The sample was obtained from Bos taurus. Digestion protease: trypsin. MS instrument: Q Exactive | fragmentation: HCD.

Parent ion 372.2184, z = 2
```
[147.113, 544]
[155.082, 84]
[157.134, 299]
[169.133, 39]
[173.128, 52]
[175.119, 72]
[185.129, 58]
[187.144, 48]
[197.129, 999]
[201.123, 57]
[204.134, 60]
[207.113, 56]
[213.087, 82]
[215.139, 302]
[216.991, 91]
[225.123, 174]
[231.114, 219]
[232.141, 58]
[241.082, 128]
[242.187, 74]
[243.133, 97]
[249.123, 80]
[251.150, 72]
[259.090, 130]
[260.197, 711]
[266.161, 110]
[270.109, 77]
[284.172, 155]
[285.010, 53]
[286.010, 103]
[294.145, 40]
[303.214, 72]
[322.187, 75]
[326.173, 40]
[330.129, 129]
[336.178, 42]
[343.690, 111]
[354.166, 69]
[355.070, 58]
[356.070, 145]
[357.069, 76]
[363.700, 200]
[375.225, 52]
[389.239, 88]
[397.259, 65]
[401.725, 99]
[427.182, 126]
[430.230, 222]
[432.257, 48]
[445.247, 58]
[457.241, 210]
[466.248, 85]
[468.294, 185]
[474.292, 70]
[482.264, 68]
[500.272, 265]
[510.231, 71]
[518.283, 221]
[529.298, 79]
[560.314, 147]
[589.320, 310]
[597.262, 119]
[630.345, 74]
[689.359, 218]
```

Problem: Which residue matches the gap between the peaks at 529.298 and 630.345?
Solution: Here the gap is 101.047, a match for threonine (T) with its residue mass of 101.048.

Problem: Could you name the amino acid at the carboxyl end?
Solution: It is lysine (K).

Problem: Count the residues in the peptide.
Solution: A total of 7 residues.

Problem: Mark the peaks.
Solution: y1 at 147.11 | y2 at 204.13 | y4 at 430.23 | y5 at 529.30 | y6 at 630.35 | b2 at 215.14 | b2-H2O at 197.13 | a2 at 187.14 | int(VPE) at 326.17

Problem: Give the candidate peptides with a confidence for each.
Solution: ITVPEGK, probability 0.98
Apparently also in the isolation window: GPDVDIK, charge 2, m/z 372.20; its peaks: b2 at 155.08 | y2 at 260.20 | b3 at 270.11 | y3 at 375.23 | y4 at 474.29 | y5 at 589.32